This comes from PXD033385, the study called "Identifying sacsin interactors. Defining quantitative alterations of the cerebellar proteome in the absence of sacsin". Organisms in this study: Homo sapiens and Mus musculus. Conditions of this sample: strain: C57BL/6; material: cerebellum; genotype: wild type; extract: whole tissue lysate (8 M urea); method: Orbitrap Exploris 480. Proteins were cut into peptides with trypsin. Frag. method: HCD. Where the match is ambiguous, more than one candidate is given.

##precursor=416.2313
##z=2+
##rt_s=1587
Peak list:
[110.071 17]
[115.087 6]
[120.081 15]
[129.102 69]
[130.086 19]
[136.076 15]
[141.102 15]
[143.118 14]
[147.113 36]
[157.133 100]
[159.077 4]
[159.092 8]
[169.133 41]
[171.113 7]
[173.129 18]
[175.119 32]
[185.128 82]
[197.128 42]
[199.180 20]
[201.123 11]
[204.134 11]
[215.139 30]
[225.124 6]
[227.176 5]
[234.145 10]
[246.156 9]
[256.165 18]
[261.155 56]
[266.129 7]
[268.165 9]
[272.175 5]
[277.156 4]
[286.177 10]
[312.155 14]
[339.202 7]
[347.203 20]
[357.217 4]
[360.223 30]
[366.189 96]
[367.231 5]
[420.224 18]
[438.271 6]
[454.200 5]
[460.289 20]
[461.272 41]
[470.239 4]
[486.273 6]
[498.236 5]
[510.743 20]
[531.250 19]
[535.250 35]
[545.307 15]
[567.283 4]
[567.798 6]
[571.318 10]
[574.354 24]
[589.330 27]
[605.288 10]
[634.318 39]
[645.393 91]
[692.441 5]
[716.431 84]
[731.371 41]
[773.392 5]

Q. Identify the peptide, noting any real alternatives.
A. EGALTVNK
Estimated probability: 98%

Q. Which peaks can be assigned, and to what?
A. 129.102 = y1-H2O; 130.086 = y1-NH3; 147.113 = y1; 159.077 = a2; 261.155 = y2; 268.165 = int. ALT-H2O; 286.177 = int. ALT; 360.223 = y3; 461.272 = y4; 574.354 = y5; 645.393 = y6

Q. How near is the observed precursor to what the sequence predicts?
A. With a calculated m/z of 416.2322, the error comes to -2.1 ppm.

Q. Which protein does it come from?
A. Uncharacterized protein (Q3UNT5, Mus musculus), residues 735 to 742.